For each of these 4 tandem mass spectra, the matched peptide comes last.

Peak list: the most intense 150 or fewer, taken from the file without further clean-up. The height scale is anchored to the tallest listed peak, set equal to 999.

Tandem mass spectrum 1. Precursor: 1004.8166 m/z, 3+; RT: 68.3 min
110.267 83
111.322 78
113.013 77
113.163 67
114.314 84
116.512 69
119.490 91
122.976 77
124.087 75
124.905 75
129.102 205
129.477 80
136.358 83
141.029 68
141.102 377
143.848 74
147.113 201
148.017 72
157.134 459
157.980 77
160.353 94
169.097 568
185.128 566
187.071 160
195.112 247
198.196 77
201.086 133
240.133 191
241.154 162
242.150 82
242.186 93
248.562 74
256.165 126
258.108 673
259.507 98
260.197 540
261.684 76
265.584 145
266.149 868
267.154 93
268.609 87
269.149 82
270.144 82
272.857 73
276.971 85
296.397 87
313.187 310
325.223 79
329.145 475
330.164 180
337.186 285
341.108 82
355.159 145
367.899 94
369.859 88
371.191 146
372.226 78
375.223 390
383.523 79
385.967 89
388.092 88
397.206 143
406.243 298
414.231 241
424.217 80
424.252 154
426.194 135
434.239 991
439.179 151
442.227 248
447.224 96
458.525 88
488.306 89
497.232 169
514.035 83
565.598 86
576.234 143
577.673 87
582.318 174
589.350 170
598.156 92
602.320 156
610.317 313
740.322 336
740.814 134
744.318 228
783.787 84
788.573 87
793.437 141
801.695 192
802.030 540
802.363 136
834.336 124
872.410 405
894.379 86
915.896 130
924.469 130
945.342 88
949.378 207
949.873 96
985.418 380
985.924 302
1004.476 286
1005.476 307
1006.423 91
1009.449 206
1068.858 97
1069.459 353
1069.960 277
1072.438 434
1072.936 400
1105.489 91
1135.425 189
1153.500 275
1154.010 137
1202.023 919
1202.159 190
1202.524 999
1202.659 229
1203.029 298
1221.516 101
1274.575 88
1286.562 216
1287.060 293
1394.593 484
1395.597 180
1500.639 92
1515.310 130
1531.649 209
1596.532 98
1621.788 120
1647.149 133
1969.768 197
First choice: ALAGEPAPPAPAPPEDHPDEEMGFTIDIK (strong, 90%)
Identified fragments: 147.113 (y(1)) | 260.197 (y(2)) | 375.223 (y(3)) | 488.306 (y(4)) | 589.350 (y(5)) | 793.437 (y(7)) | 185.128 (b(2)) | 256.165 (b(3)) | 313.187 (b(4)) | 442.227 (b(5)) | 610.317 (b(7)) | 129.102 (y(1)-H2O) | 242.186 (y(2)-H2O) | 424.217 (b(5)-H2O) | 157.134 (a(2)) | 414.231 (a(5))

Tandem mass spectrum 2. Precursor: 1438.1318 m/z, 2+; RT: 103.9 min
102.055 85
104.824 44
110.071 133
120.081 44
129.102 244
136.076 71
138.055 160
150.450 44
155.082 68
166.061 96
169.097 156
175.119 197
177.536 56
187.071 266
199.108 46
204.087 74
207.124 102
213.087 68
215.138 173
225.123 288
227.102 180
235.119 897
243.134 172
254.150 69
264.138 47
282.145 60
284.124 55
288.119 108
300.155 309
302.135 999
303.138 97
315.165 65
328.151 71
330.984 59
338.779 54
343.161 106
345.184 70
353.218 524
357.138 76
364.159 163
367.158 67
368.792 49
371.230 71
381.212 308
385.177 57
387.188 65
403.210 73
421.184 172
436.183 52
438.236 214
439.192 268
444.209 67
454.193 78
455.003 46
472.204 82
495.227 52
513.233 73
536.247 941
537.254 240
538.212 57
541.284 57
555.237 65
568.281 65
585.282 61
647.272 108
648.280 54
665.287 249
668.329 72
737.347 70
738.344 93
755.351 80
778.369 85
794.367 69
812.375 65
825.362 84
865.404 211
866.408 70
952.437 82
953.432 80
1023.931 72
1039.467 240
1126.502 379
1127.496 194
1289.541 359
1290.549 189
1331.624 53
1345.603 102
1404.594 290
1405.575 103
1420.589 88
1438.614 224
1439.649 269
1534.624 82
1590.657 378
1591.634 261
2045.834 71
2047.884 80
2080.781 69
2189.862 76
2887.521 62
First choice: ELGVGETSGPETQGEDYSSSSLEPHPAD (very strong, 99%)
Identified fragments: 302.135 (y(3)) | 439.192 (y(4)) | 536.247 (y(5)) | 665.287 (y(6)) | 778.369 (y(7)) | 865.404 (y(8)) | 952.437 (y(9)) | 1039.467 (y(10)) | 1126.502 (y(11)) | 1404.594 (y(13)) | 1590.657 (y(15)) | 2045.834 (y(19)) | 243.134 (b(2)) | 300.155 (b(3)) | 585.282 (b(6)) | 187.071 (y(2)-H2O) | 284.124 (y(3)-H2O) | 421.184 (y(4)-H2O) | 647.272 (y(6)-H2O) | 225.123 (b(2)-H2O) | 282.145 (b(3)-H2O) | 381.212 (b(4)-H2O) | 438.236 (b(5)-H2O) | 668.329 (b(7)-H2O) | 755.351 (b(8)-H2O) | 812.375 (b(9)-H2O) | 102.055 (a(1)) | 215.138 (a(2)) | 155.082 (int. GP) | 169.097 (int. PA) | 199.108 (int. PE-CO) | 207.124 (int. PH-CO) | 227.102 (int. PE) | 235.119 (int. PH) | 288.119 (int. GET) | 328.151 (int. PET) | 343.161 (int. GVGE) | 364.159 (int. EPH) | 387.188 (int. VGET) | 403.210 (int. PHPA) | 513.233 (int. PETQG) | 110.071 (immonium H) | 136.076 (immonium Y) | 303.138 (y(3) 13C) | 537.254 (y(5) 13C) | 648.280 (y(6)-H2O 13C) | 866.408 (y(8) 13C) | 1127.496 (y(11) 13C)

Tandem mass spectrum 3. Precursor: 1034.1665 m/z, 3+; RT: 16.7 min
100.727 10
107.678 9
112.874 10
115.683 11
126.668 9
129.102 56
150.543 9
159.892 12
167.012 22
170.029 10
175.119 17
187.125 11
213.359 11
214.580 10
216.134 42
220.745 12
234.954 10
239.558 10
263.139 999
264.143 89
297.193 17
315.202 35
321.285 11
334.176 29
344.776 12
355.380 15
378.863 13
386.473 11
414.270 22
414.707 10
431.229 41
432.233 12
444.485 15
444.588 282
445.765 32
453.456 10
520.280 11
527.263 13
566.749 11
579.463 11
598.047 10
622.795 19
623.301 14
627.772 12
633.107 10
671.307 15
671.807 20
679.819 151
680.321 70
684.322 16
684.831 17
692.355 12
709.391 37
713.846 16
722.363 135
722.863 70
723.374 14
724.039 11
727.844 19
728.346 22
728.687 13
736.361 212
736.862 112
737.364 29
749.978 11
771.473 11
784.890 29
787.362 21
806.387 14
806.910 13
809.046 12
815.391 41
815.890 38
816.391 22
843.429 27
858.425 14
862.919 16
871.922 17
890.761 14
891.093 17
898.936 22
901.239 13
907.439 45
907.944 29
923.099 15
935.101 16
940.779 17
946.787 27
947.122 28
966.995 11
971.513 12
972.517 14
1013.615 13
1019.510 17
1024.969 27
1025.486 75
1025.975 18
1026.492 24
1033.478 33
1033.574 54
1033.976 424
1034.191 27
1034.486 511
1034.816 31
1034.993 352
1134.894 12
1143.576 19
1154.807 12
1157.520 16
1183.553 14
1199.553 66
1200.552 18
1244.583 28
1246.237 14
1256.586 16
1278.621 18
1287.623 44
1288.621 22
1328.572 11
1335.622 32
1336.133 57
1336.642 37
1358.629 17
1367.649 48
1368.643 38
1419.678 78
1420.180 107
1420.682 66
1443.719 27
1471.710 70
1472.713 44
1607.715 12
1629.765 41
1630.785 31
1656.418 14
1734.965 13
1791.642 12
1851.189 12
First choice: SKVVGDRENGSDNLPSSAGSGDKPLSDPAPF (very strong, 99%)
Identified fragments: 263.139 (y(2)) | 334.176 (y(3)) | 431.229 (y(4)) | 843.429 (y(8)) | 971.513 (y(9)) | 1143.576 (y(11)) | 1287.623 (y(13)) | 1629.765 (y(17)) | 815.391 (y(17)^2) | 216.134 (b(2)) | 315.202 (b(3)) | 414.270 (b(4)) | 1244.583 (b(12)) | 622.795 (b(12)^2) | 1358.629 (b(13)) | 679.819 (b(13)^2) | 1471.710 (b(14)) | 736.361 (b(14)^2) | 784.890 (b(15)^2) | 871.922 (b(17)^2) | 907.439 (b(18)^2) | 1335.622 (b(27)^2) | 1419.678 (b(29)^2) | 806.387 (y(17)-H2O^2) | 297.193 (b(3)-H2O) | 671.307 (b(13)-NH3^2) | 727.844 (b(14)-NH3^2) | 862.919 (b(17)-H2O^2) | 898.936 (b(18)-NH3^2) | 1443.719 (a(14)) | 264.143 (y(2) 13C) | 432.233 (y(4) 13C) | 623.301 (b(12)^2 13C) | 671.807 (b(13)-NH3^2 13C) | 680.321 (b(13)^2 13C) | 728.346 (b(14)-NH3^2 13C) | 736.862 (b(14)^2 13C) | 737.364 (b(14)^2 13C2) | 815.890 (y(17)^2 13C) | 816.391 (y(17)^2 13C2) | 907.944 (b(18)^2 13C) | 972.517 (y(9) 13C) | 1288.621 (y(13) 13C) | 1336.133 (b(27)^2 13C) | 1336.642 (b(27)^2 13C2) | 1420.180 (b(29)^2 13C) | 1420.682 (b(29)^2 13C2) | 1472.713 (b(14) 13C)

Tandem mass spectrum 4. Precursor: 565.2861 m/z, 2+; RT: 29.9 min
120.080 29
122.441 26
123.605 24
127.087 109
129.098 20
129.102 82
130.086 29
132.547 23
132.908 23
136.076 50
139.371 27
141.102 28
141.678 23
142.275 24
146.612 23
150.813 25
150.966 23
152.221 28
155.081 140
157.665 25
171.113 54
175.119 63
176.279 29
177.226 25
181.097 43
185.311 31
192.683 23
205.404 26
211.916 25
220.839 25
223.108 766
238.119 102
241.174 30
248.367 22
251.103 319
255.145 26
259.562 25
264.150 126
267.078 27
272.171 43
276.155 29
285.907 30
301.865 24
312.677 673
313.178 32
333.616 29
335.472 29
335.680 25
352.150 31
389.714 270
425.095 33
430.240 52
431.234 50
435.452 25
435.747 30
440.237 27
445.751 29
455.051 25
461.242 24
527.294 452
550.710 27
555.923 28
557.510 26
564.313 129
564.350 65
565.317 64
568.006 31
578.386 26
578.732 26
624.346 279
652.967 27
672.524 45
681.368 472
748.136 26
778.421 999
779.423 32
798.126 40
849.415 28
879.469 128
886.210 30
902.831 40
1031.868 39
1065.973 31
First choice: SYTPGPPSAPR (very strong, 99%)
Identified fragments: 175.119 (y(1)) | 272.171 (y(2)) | 430.240 (y(4)) | 527.294 (y(5)) | 264.150 (y(5)^2) | 624.346 (y(6)) | 312.677 (y(6)^2) | 681.368 (y(7)) | 778.421 (y(8)) | 389.714 (y(8)^2) | 879.469 (y(9)) | 440.237 (y(9)^2) | 251.103 (b(2)) | 352.150 (b(3)) | 255.145 (y(2)-NH3) | 431.234 (y(9)-H2O^2) | 223.108 (a(2)) | 127.087 (int. PG-CO) | 155.081 (int. PG) | 136.076 (immonium Y) | 313.178 (y(6)^2 13C) | 779.423 (y(8) 13C)

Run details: Sample species: Homo sapiens. Fragment ions were generated by HCD.